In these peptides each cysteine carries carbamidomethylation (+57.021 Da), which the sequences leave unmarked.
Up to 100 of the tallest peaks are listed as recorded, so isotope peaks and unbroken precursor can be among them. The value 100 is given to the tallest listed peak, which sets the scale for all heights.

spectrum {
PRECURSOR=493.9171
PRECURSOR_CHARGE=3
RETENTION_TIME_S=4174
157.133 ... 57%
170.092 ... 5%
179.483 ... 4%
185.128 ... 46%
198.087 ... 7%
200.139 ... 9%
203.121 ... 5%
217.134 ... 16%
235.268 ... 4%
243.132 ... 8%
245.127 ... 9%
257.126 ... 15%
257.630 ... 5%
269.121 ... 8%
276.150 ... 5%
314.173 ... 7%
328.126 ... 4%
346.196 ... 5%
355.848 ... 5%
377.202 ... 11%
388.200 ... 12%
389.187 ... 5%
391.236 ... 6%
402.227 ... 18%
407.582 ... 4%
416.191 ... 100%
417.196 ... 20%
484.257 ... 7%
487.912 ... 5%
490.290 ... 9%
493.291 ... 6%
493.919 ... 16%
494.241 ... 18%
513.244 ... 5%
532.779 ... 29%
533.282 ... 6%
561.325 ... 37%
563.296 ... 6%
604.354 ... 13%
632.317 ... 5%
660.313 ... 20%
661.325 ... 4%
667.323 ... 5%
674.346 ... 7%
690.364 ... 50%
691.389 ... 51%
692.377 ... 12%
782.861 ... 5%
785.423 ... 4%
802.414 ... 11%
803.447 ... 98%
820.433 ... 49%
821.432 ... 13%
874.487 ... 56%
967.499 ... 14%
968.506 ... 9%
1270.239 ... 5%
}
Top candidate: QS[-18.0106]AFPFESGRPFK, high
PTMs: dehydration on S2
Molecular formula: C70H98N18O18
Calculated mass: 1478.7306 Da
Precursor mass error: -0.8 ppm
Cleavages seen: 9 of 12
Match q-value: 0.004
Measured neutral mass: 1478.729 Da
Order not fixed by the main ion series: Q1-S2, G9-R10, P11-F12
Fragment assignments:
416.191	b4+
691.389	y6+
820.433	y7+
532.779	y9++
417.196	b4+ isotope
660.313	b6+
493.919	parent+++
967.499	y8+
821.432	y7+ isotope
604.354	y5+
388.200	a4+
802.414	y7-H2O+
968.506	y8+ isotope
269.121	b3+
198.087	b2+
484.257	y8++
533.282	y9++ isotope
391.236	y3+
346.196	y6++
513.244	b5+
667.323	b12++
170.092	a2+
632.317	a6+
487.912	parent-H2O+++

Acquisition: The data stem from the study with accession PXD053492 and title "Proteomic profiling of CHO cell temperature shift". Origin (species): Cricetulus griseus. Proteins were cut into peptides with trypsin. Mass spectrometer Orbitrap Eclipse, fragmentation HCD.